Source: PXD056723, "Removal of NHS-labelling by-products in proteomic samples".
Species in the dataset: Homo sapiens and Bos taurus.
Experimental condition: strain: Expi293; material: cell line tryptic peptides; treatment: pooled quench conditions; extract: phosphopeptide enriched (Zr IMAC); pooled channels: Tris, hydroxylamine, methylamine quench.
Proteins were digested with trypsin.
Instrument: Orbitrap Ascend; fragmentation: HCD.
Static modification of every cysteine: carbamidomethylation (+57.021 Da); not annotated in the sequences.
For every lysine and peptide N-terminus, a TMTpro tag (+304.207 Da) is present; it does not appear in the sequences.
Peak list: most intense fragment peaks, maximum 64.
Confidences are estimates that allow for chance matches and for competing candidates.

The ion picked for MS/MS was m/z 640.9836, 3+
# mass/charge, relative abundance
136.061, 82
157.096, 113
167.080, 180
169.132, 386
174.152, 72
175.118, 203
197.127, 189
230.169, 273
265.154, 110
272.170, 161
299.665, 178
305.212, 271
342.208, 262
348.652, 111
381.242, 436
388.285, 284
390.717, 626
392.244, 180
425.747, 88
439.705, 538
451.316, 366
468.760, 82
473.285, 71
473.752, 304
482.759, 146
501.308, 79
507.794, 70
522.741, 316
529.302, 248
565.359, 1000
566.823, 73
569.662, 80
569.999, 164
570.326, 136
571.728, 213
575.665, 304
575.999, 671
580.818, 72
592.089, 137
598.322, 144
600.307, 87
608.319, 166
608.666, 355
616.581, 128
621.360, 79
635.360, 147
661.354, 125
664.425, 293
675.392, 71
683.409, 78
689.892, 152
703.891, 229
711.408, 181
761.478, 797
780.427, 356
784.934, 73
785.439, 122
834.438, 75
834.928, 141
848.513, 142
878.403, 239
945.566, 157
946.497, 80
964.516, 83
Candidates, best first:
  SHS(+79.97)LS(+79.97)PSPVNK, 99%
Mods: phosphorylation on S3 and phosphorylation on S5
Molecular formula: C65[13C]14H133N17[15N]4O29P2
Theoretical neutral mass: 1919.9404 Da
Precursor error: -6.0 ppm
Backbone bonds with an ion: 9 of 10
Observed mass: 1919.929 Da
Stretches of unproven order: L4-S5
Fragment annotation:
internal-PV-CO 169.132
internal-PV 197.127
b2²⁺ 265.154
b3-H3PO4²⁺ 299.665
intact tag 305.212
b3²⁺ 348.652
y4²⁺ 381.242
b1 392.244
b5-H3PO4²⁺ 439.705
y1 451.316
y6²⁺ 473.285
a2 501.308
y7-H3PO4²⁺ 507.794
b2 529.302
y2 565.359
b7-H2O²⁺ 571.728
b3-H3PO4 598.322
precursor-H3PO4³⁺ 608.319
y3 664.425
b4-H3PO4 711.408
y4 761.478
y5 848.513
b5-H3PO4 878.403
y6 945.566